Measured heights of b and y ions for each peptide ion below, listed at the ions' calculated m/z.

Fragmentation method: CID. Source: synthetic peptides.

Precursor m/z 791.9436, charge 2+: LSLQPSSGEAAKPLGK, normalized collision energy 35
314.207; 1 = b3
317.218; 3 = y3
407.245; 2 = y8++
414.271; 94 = y4
442.266; 1 = b4
479.272; 2 = y10++
539.319; 1 = b5
542.366; 2 = y5
571.314; 1 = y12++
585.312; 3 = b12++
613.403; 15 = y6
626.351; 4 = b6
633.838; 3 = b13++
635.344; 2 = y13++
684.440; 3 = y7
690.380; 1 = b14++
691.886; 7 = y14++
713.383; 11 = b7
718.891; 6 = b15++
735.402; 7 = y15++
770.404; 6 = b8
813.483; 1 = y8
870.504; 1 = y9
899.447; 1 = b9
957.536; 1 = y10
970.484; 1 = b10
1041.521; 2 = b11
1044.568; 1 = y11
1141.621; 4 = y12
1169.616; 100 = b12
1266.669; 1 = b13
1269.680; 1 = y13
1379.753; 1 = b14
1436.774; 42 = b15

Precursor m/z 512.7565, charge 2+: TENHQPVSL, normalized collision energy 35
219.134; 52 = y2
231.098; 3 = b2
305.633; 1 = b5++
318.202; 1 = y3
345.140; 2 = b3
354.159; 2 = b6++
397.711; 3 = y7++
403.693; 12 = b7++
415.255; 19 = y4
447.209; 42 = b8++
462.233; 2 = y8++
482.199; 3 = b4
543.314; 2 = y5
610.258; 15 = b5
680.373; 1 = y6
707.311; 2 = b6
794.416; 7 = y7
806.379; 100 = b7
893.411; 8 = b8
923.458; 1 = y8

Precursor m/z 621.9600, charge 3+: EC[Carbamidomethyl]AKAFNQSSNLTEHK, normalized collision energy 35
207.111; 1 = y3++
245.110; 2 = b4++
257.635; 1 = y4++
280.628; 1 = b5++
284.172; 16 = y2
290.081; 7 = b2
314.177; 4 = y5++
354.163; 2 = b6++
361.118; 3 = b3
371.198; 7 = y6++
411.184; 15 = b7++
413.214; 10 = y3
414.714; 20 = y7++
458.230; 24 = y8++
475.213; 6 = b8++
489.213; 3 = b4
514.262; 74 = y4
518.729; 4 = b9++
522.259; 15 = y9++
560.250; 4 = b5
562.245; 8 = b10++
579.281; 58 = y10++
627.346; 18 = y5
652.815; 31 = y11++
675.809; 15 = b12++
688.334; 50 = y12++
707.318; 9 = b6
726.333; 5 = b13++
741.389; 57 = y6
752.381; 44 = y13++
787.900; 61 = y14++
790.854; 2 = b14++
821.361; 10 = b7
828.421; 100 = y7
859.384; 42 = b15++
867.915; 5 = y15++
915.453; 83 = y8
949.420; 6 = b8
1036.452; 2 = b9
1043.512; 6 = y9
1123.484; 2 = b10
1157.555; 1 = y10
1237.527; 1 = b11
1350.611; 1 = b12
1375.660; 1 = y12
1451.658; 1 = b13
1580.701; 1 = b14

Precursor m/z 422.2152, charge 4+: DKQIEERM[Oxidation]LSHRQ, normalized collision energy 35
147.076; 2 = y1
147.417; 2 = y3+++
152.092; 1 = y2++
186.598; 1 = b3++
214.122; 5 = y5+++
220.622; 27 = y3++
243.140; 4 = b4++
244.129; 17 = b2
263.134; 1 = y6+++
264.138; 9 = y4++
300.491; 1 = b7+++
303.178; 24 = y2
349.503; 4 = b8+++
358.182; 5 = y8+++
372.182; 24 = b6++
372.188; 24 = b3
387.197; 3 = b9+++
416.208; 1 = b10+++
440.236; 100 = y3
450.233; 7 = b7++
461.894; 6 = b11+++
472.248; 12 = y7++
485.272; 16 = b4
513.928; 12 = b12+++
523.750; 25 = b8++
524.275; 35 = y12+++
527.268; 67 = y4
536.769; 52 = y8++
580.292; 25 = b9++
601.291; 70 = y9++
614.314; 44 = b5
623.808; 6 = b10++
640.353; 4 = y5
657.833; 9 = y10++
692.338; 1 = b11++
721.862; 1 = y11++
743.357; 2 = b6
770.388; 1 = b12++
785.910; 1 = y12++
787.388; 2 = y6
899.458; 1 = b7
943.489; 1 = y7
1046.494; 1 = b8

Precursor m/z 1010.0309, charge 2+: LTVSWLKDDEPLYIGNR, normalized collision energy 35
314.207; 1 = b3
346.183; 18 = y3
401.239; 3 = b4
459.267; 20 = y4
472.266; 3 = b8++
587.319; 5 = b5
622.331; 21 = y5
660.333; 6 = y11++
699.369; 5 = b12++
700.403; 12 = b6
735.415; 2 = y6
809.915; 7 = y13++
828.498; 4 = b7
832.468; 100 = y7
943.525; 36 = b8
953.489; 8 = y16++
961.510; 80 = y8
1058.552; 48 = b9
1076.537; 46 = y9
1187.594; 33 = b10
1191.564; 96 = y10
1284.647; 19 = b11
1319.659; 75 = y11
1397.731; 13 = b12
1432.743; 28 = y12
1560.794; 5 = b13
1618.822; 3 = y13
1673.879; 18 = b14
1705.854; 3 = y14
1730.900; 1 = b15
1844.943; 6 = b16

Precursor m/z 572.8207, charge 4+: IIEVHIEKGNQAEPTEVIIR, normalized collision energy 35
175.119; 3 = y1
201.147; 3 = y3++
227.175; 10 = b2
250.681; 4 = y4++
288.203; 13 = y2
315.203; 4 = y5++
321.527; 1 = b8+++
340.534; 2 = b9+++
353.218; 1 = b6++
356.218; 6 = b3
378.549; 1 = b10+++
401.287; 30 = y3
414.253; 82 = y7++
417.740; 7 = b7++
421.235; 2 = b11+++
444.914; 9 = b12+++
455.286; 4 = b4
478.774; 10 = y8++
481.787; 7 = b8++
500.355; 29 = y4
510.298; 4 = b9++
514.293; 3 = y9++
520.279; 13 = b14+++
553.962; 35 = b15+++
566.312; 20 = y15+++
567.319; 5 = b10++
596.976; 10 = b16+++
629.398; 16 = y5
631.349; 7 = b11++
635.344; 3 = y11++
663.854; 2 = y12++
666.867; 13 = b12++
705.388; 3 = b19+++
705.429; 3 = b6
725.730; 15 = y19+++
727.902; 4 = y13++
730.446; 17 = y6
731.388; 100 = b13++
792.423; 1 = y14++
827.499; 30 = y7
830.439; 14 = b15++
834.472; 5 = b7
894.960; 41 = b16++
917.495; 1 = y16++
944.494; 13 = b17++
956.541; 2 = y8
962.567; 1 = b8
1001.036; 1 = b18++
1027.578; 1 = y9
1031.550; 1 = y18++
1057.578; 1 = b19++
1133.631; 1 = b10

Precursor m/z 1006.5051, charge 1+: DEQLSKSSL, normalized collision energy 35
306.166; 1 = y3
373.135; 39 = b3
434.261; 22 = y4
486.219; 45 = b4
521.293; 38 = y5
573.251; 59 = b5
634.377; 15 = y6
701.346; 14 = b6
762.436; 15 = y7
788.378; 100 = b7
875.411; 43 = b8
891.478; 43 = y8

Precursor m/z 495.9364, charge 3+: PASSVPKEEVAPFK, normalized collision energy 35
147.113; 2 = y1
169.097; 16 = b2
196.121; 1 = y3++
231.639; 1 = y4++
256.129; 13 = b3
281.173; 1 = y5++
294.181; 3 = y2
334.192; 2 = b7++
343.161; 4 = b4
391.234; 27 = y3
398.714; 6 = b8++
410.216; 2 = y7++
442.230; 17 = b5
462.271; 16 = y4
463.235; 7 = b9++
474.263; 3 = y8++
512.769; 1 = b10++
522.790; 39 = y9++
539.282; 5 = b6
548.288; 3 = b11++
561.340; 14 = y5
572.324; 9 = y10++
596.814; 5 = b12++
615.840; 10 = y11++
667.377; 4 = b7
670.348; 4 = b13++
690.382; 20 = y6
694.875; 100 = y13++
796.420; 1 = b8
819.425; 25 = y7
925.463; 1 = b9
947.520; 2 = y8
1024.531; 1 = b10
1044.572; 11 = y9
1095.568; 2 = b11
1143.641; 1 = y10
1192.621; 1 = b12
1230.673; 1 = y11

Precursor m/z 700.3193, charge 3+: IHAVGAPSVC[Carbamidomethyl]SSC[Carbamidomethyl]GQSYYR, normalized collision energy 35
211.132; 1 = b4++
251.126; 6 = y3++
251.150; 6 = b2
275.161; 1 = b6++
322.187; 6 = b3
338.182; 48 = y2
367.203; 4 = b8++
387.182; 1 = y6++
416.737; 8 = b9++
421.256; 7 = b4
467.198; 22 = y7++
478.277; 4 = b5
496.753; 14 = b10++
501.246; 42 = y3
510.714; 15 = y8++
540.269; 19 = b11++
549.314; 47 = b6
554.230; 31 = y9++
583.785; 17 = b12++
588.278; 79 = y4
634.245; 37 = y10++
646.367; 5 = b7
663.800; 44 = b13++
692.311; 11 = b14++
716.336; 24 = y5
733.399; 22 = b8
756.340; 100 = b15++
773.358; 82 = y6
775.822; 57 = y13++
799.856; 46 = b16++
811.340; 5 = y14++
832.468; 56 = b9
839.851; 12 = y15++
881.388; 75 = b17++
889.385; 9 = y16++
924.904; 17 = y17++
933.388; 52 = y7
962.919; 60 = b18++
992.498; 21 = b10
993.433; 13 = y18++
1020.420; 31 = y8
1079.530; 9 = b11
1107.452; 37 = y9
1166.562; 8 = b12
1267.483; 17 = y10
1326.593; 1 = b13
1383.614; 2 = b14
1453.583; 1 = y12

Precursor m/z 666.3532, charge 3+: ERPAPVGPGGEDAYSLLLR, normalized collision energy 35
201.147; 1 = y3++
276.150; 2 = b5++
286.151; 11 = b2
288.203; 16 = y2
301.205; 1 = y5++
325.685; 1 = b6++
354.195; 3 = b7++
382.737; 3 = y6++
383.204; 3 = b3
401.287; 26 = y3
402.722; 9 = b8++
418.255; 1 = y7++
431.233; 7 = b9++
454.241; 17 = b4
459.743; 15 = b10++
475.769; 1 = y8++
514.371; 25 = y4
524.265; 46 = b11++
540.290; 2 = y9++
551.294; 1 = b5
568.801; 2 = y10++
581.778; 26 = b12++
601.403; 77 = y5
617.297; 58 = b13++
645.838; 100 = y12++
650.362; 53 = b6
674.349; 23 = y13++
698.828; 76 = b14++
707.383; 51 = b7
723.883; 2 = y14++
742.344; 22 = b15++
764.466; 76 = y6
772.409; 31 = y15++
798.886; 27 = b16++
804.436; 1 = b8
807.928; 1 = y16++
835.504; 33 = y7
856.454; 54 = y17++
861.458; 7 = b9
918.479; 7 = b10
934.505; 1 = y18++
950.531; 53 = y8
1047.522; 3 = b11
1079.573; 11 = y9
1136.595; 7 = y10
1162.549; 2 = b12
1193.616; 5 = y11
1233.586; 2 = b13
1290.669; 3 = y12
1347.690; 1 = y13
1396.649; 1 = b14
1446.759; 1 = y14

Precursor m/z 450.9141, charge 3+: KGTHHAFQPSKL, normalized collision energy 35
132.102; 5 = y1
144.089; 1 = b3++
186.124; 2 = b2
222.644; 4 = y4++
260.197; 14 = y2
281.148; 17 = b5++
286.674; 2 = y5++
287.171; 2 = b3
316.667; 44 = b6++
347.229; 8 = y3
360.208; 5 = y6++
390.201; 30 = b7++
395.727; 16 = y7++
424.230; 31 = b4
444.282; 100 = y4
454.230; 4 = b8++
464.256; 33 = y8++
502.757; 7 = b9++
546.273; 40 = b10++
561.289; 25 = b5
572.340; 10 = y5
583.309; 8 = y10++
610.320; 73 = b11++
611.820; 86 = y11++
632.326; 7 = b6
719.409; 29 = y6
779.395; 8 = b7
790.446; 16 = y7
907.453; 7 = b8
927.505; 3 = y8
1091.538; 1 = b10

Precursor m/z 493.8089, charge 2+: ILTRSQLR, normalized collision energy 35
175.119; 51 = y1
227.175; 21 = b2
252.150; 1 = y4++
286.182; 1 = b5++
288.203; 10 = y2
328.223; 5 = b3
330.201; 10 = y5++
350.211; 4 = b6++
380.725; 24 = y6++
406.753; 2 = b7++
416.262; 14 = y3
437.267; 27 = y7++
503.294; 55 = y4
571.356; 8 = b5
659.395; 2 = y5
699.415; 40 = b6
760.442; 10 = y6
812.499; 100 = b7
873.526; 1 = y7

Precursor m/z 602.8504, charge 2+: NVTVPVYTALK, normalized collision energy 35
214.119; 18 = b2
260.197; 1 = y2
298.176; 2 = y5++
315.166; 5 = b3
331.234; 1 = y3
396.237; 42 = y7++
414.235; 11 = b4
432.282; 1 = y4
445.771; 1 = y8++
496.295; 1 = y9++
545.829; 2 = y10++
595.345; 1 = y5
610.356; 1 = b6
694.413; 1 = y6
773.419; 1 = b7
791.466; 92 = y7
874.467; 1 = b8
890.535; 17 = y8
945.504; 1 = b9
991.582; 100 = y9
1058.588; 1 = b10
1090.651; 1 = y10

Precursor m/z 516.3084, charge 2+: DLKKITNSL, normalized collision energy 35
219.134; 4 = y2
229.118; 3 = b2
243.158; 1 = b4++
333.177; 1 = y3
338.205; 1 = y6++
350.224; 1 = b6++
357.213; 3 = b3
402.253; 14 = y7++
407.245; 2 = b7++
434.225; 5 = y4
450.761; 19 = b8++
458.795; 100 = y8++
485.308; 5 = b4
547.309; 2 = y5
598.392; 6 = b5
675.404; 13 = y6
699.440; 4 = b6
803.499; 9 = y7
813.483; 3 = b7
900.515; 2 = b8
916.583; 1 = y8